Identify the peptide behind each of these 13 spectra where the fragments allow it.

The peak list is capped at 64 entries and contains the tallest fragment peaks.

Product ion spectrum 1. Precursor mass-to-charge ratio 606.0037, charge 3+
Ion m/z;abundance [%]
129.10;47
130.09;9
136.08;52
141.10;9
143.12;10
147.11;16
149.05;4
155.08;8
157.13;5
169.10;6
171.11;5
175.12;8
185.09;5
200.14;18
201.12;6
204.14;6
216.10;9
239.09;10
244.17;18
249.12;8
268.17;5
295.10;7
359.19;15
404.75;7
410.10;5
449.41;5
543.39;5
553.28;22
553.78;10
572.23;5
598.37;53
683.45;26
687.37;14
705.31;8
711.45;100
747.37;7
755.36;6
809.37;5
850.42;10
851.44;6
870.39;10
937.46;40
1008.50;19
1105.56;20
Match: [Carbamidomethyl]-RITIGLPASYEAKPDK
Estimated confidence: 0.60
Not ruled out: none of these, 0.40
Peak assignments:
129.10: y1-H2O
130.09: y1-NH3
136.08: Y immonium
141.10: int PA-CO
143.12: int IG-CO
147.11: y1
169.10: int PA
171.11: int IG
200.14: int AK
268.17: int GLP
359.19: y3
404.75: b7 2+
553.28: y10 2+
598.37: b5
683.45: a6
687.37: y6
711.45: b6
850.42: y7
937.46: y8
1008.50: y9
1105.56: y10

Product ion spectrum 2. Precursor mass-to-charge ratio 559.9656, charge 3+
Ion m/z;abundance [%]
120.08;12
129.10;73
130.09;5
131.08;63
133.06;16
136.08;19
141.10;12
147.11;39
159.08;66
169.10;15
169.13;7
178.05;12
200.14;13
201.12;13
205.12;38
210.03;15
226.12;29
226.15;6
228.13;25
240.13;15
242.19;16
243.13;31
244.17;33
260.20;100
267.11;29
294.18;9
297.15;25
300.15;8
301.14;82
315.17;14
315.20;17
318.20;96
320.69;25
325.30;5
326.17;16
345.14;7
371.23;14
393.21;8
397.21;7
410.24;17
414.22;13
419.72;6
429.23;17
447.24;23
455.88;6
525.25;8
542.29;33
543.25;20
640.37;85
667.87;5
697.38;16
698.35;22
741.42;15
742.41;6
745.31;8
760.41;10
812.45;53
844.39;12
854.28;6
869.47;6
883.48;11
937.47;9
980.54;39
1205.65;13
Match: SAE[Carbamidomethyl]KPQPAAAPVETPK
Estimated confidence: 0.70
Not ruled out: none of these, 0.30
Peak assignments:
129.10: y1-H2O
130.09: y1-NH3
131.08: a2
147.11: y1
159.08: b2
226.15: y2-H2O
240.13: int PAA
244.17: y2
297.15: int QPA
326.17: int PVE
345.14: b3
397.21: int APVE
698.35: b6
741.42: y7
760.41: y14 2+
812.45: y8
883.48: y9
937.47: b9
980.54: y10
1205.65: y12

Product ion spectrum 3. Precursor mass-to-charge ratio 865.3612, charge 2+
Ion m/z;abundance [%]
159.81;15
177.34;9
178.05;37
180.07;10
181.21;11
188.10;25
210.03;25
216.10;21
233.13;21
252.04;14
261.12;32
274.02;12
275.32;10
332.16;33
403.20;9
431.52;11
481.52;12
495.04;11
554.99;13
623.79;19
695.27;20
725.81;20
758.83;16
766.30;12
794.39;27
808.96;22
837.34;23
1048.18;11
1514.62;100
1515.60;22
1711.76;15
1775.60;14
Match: NTPYAAQM[Oxidation]AAED[Carbamidomethyl]C[Carbamidomethyl]SK
Estimated confidence: 0.20
Not ruled out: NTPYAAQM[Oxidation]AAE[Carbamidomethyl]DC[Carbamidomethyl]SK, 0.15; none of these, 0.65
Peak assignments (first sequence):
188.10: a2
216.10: b2
332.16: int PYA
403.20: int PYAA
695.27: y5
766.30: y6
837.34: y7
1514.62: y13

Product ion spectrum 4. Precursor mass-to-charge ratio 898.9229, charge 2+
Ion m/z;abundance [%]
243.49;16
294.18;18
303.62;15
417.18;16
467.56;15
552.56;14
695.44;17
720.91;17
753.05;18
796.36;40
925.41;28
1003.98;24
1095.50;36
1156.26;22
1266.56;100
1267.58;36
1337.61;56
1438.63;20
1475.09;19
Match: GSITTAGNGLEQD[Carbamidomethyl]GTYR
Estimated confidence: 0.35
Not ruled out: none of these, 0.65
Peak assignments:
796.36: y6
925.41: y7
1095.50: y9
1266.56: y11
1337.61: y12
1438.63: y13

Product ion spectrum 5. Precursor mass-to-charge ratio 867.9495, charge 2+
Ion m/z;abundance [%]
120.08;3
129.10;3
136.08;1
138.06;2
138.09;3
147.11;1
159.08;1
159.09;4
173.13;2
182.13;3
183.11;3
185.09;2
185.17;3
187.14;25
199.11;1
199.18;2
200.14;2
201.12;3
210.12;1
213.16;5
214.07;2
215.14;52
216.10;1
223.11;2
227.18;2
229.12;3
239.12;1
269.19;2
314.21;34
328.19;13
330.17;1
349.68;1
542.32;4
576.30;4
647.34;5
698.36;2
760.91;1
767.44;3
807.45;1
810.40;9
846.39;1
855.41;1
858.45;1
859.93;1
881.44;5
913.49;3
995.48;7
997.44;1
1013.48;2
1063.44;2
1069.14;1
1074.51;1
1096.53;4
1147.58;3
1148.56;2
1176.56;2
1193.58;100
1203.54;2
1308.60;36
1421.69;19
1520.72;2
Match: TLVLDPTNAYASQS[Formyl]VK
Estimated confidence: 0.45
Not ruled out: TLVLDPTNAYAS[Formyl]QSVK, 0.45
Peak assignments (first sequence):
129.10: y1-H2O
136.08: Y immonium
147.11: y1
185.17: int LV-CO
187.14: a2
199.11: int PT
201.12: int LD-CO
213.16: int LV
215.14: b2
216.10: int TN
229.12: int LD
314.21: b3
328.19: int VLD
542.32: b5
576.30: y5
647.34: y6
810.40: y7
881.44: y8
995.48: y9
1096.53: y10
1176.56: y11-NH3
1193.58: y11
1308.60: y12
1421.69: y13

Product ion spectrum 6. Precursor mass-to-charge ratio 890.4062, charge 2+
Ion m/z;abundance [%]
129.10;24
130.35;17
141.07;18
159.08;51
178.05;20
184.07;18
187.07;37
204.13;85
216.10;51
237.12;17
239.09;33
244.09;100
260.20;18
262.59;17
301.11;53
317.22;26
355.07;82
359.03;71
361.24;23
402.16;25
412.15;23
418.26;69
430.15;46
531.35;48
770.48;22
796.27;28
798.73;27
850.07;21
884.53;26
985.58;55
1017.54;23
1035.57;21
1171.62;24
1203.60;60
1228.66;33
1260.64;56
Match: no confident match

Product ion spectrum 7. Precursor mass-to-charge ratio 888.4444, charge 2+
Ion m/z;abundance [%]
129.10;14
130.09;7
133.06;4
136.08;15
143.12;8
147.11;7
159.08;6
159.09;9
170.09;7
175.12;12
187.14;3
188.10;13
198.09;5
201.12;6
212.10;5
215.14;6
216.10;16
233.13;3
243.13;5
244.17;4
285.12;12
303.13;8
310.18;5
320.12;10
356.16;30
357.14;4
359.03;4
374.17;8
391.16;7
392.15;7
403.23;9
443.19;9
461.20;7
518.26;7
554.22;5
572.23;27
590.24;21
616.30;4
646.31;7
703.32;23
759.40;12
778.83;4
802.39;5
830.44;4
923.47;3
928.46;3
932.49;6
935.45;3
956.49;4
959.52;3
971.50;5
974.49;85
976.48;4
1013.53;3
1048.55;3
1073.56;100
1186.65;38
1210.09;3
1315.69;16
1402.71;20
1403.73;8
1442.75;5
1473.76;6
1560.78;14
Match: [Carbamidomethyl]-SASASEIVSGALQDLDR
Estimated confidence: 0.70
Not ruled out: none of these, 0.30
Peak assignments:
159.08: int AS
175.12: y1
188.10: a2
198.09: b2-H2O
215.14: int EI-CO
216.10: b2
243.13: int EI
285.12: b3-H2O
303.13: b3
356.16: b4-H2O
374.17: b4
403.23: y3
443.19: b5-H2O
461.20: b5
518.26: y4
572.23: b6-H2O
590.24: b6
646.31: y5
703.32: b7
759.40: y6
802.39: b8
830.44: y7
956.49: y9-H2O
974.49: y9
1073.56: y10
1186.65: y11
1315.69: y12
1402.71: y13
1473.76: y14
1560.78: y15

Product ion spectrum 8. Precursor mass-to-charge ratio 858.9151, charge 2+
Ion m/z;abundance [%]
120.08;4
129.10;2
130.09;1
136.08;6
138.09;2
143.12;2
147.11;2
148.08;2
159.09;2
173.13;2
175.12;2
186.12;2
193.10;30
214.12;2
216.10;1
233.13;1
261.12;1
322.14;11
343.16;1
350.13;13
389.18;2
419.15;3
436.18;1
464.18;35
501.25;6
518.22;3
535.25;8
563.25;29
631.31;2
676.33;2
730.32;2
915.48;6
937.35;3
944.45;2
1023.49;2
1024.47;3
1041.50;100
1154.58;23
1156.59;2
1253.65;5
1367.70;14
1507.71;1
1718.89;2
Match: [Carbamidomethyl]-YENVIPTINDYYR
Estimated confidence: 0.60
Not ruled out: YE[Carbamidomethyl]NVIPTINDYYR, 0.15; none of these, 0.25
Peak assignments (first sequence):
136.08: Y immonium
175.12: y1
186.12: int NV-CO
193.10: a1
214.12: int NV
322.14: a2
343.16: int ENV
350.13: b2
436.18: a3
464.18: b3
501.25: y3
535.25: a4
563.25: b4
676.33: b5
730.32: y5
944.45: y7
1023.49: y8-H2O
1024.47: y8-NH3
1041.50: y8
1154.58: y9
1253.65: y10
1367.70: y11

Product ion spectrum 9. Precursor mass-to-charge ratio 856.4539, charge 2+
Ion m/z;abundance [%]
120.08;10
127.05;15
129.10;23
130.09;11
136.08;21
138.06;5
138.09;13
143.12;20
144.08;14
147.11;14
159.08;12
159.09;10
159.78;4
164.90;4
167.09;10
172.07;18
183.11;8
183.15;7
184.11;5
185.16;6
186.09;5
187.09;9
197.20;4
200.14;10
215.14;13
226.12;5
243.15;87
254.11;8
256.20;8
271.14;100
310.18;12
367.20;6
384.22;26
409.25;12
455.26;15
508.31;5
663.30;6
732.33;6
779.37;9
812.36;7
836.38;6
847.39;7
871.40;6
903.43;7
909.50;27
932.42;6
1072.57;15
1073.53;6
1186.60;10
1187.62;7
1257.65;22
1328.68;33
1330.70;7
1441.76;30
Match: [Carbamidomethyl]-NVIAANYSGGSIVVYK
Estimated confidence: 0.80
Not ruled out: none of these, 0.20
Peak assignments:
129.10: y1-H2O
130.09: y1-NH3
136.08: Y immonium
144.08: a1
147.11: y1
172.07: b1
186.09: int AN
243.15: a2
254.11: b2-NH3
271.14: b2
310.18: y2
367.20: b3-NH3
384.22: b3
409.25: y3
455.26: b4
508.31: y4
909.50: y9
1072.57: y10
1186.60: y11
1257.65: y12
1328.68: y13
1441.76: y14

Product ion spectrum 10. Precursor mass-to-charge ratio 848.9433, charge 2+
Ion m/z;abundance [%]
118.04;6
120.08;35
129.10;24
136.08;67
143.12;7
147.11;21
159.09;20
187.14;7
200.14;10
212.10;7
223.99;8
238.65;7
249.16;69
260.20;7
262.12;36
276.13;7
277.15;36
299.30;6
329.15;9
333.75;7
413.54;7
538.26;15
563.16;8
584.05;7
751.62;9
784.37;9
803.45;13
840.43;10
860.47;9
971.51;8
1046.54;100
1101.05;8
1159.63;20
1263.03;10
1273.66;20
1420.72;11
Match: IYFNLGE[Carbamidomethyl]ISEDVLK
Estimated confidence: 0.40
Not ruled out: IYFNLGEISED[Carbamidomethyl]VLK, 0.15; IYFNLGEISE[Carbamidomethyl]DVLK, 0.15; none of these, 0.30
Peak assignments (first sequence):
120.08: F immonium
129.10: y1-H2O
136.08: Y immonium
147.11: y1
249.16: a2
260.20: y2
262.12: int FN
277.15: b2
538.26: b4
803.45: y7
840.43: parent-NH3 2+
971.51: y8-H2O
1046.54: y9
1159.63: y10
1273.66: y11
1420.72: y12

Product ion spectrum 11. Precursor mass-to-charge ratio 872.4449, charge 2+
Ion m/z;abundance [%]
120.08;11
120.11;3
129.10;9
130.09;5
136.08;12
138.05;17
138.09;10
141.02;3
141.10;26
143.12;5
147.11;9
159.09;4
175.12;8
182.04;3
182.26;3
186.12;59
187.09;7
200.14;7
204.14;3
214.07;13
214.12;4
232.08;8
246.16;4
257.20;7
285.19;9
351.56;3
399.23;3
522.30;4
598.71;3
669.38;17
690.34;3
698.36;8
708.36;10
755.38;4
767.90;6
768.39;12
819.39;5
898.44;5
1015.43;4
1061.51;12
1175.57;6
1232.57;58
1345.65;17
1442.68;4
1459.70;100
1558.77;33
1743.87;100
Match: [Carbamidomethyl]-KVNLGNYNDFYIAR
Estimated confidence: 0.70
Not ruled out: K[Carbamidomethyl]VNLGNYNDFYIAR, 0.20
Peak assignments (first sequence):
120.08: F immonium
136.08: Y immonium
175.12: y1
186.12: b1
214.12: int VN
246.16: y2
257.20: a2
285.19: b2
399.23: b3
522.30: y4
669.38: y5
898.44: y7
1061.51: y8
1232.57: y10
1345.65: y11
1442.68: y12-NH3
1459.70: y12
1558.77: y13
1743.87: parent

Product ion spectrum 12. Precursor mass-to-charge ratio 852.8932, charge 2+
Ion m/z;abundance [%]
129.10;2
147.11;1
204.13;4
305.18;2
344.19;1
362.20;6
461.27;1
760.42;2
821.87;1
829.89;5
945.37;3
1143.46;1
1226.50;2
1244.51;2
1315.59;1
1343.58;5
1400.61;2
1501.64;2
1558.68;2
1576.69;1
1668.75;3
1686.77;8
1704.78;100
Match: QGQDSGQGKEGN[Deamidated]GKEGK
Estimated confidence: 0.70
Not ruled out: Q[Deamidated]GQDSGQGKEGNGKEGK, 0.05; QGQ[Deamidated]DSGQGKEGNGKEGK, 0.05; none of these, 0.20
Peak assignments (first sequence):
129.10: y1-H2O
147.11: y1
204.13: y2
461.27: y4
1226.50: b13-H2O
1244.51: b13
1501.64: b15
1558.68: b16
1704.78: parent

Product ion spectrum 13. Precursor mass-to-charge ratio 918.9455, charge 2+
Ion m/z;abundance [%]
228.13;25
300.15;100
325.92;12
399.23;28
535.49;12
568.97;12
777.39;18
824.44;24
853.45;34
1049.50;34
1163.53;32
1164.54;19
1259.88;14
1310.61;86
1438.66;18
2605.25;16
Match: DAIVQFNGGC[Carbamidomethyl]TAEIVS[Formyl]K
Estimated confidence: 0.30
Not ruled out: DAIVQFNGGC[Carbamidomethyl]T[Formyl]AEIVSK, 0.05; none of these, 0.65
Peak assignments (first sequence):
228.13: int VQ
300.15: b3
399.23: b4
1049.50: y10
1163.53: b11
1310.61: y12
1438.66: y13

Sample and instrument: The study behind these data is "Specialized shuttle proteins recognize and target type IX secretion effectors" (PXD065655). Sample source (organism): Flavobacterium johnsoniae. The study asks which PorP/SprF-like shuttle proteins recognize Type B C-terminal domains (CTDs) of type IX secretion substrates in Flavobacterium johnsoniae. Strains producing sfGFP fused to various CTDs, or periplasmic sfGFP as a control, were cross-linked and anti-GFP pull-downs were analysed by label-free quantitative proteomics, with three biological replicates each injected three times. The sample was digested using trypsin. Measurements were performed with Q Exactive Plus as the instrument. Fragment m/z values are singly charged equivalents where a charge could be assigned, and as recorded otherwise.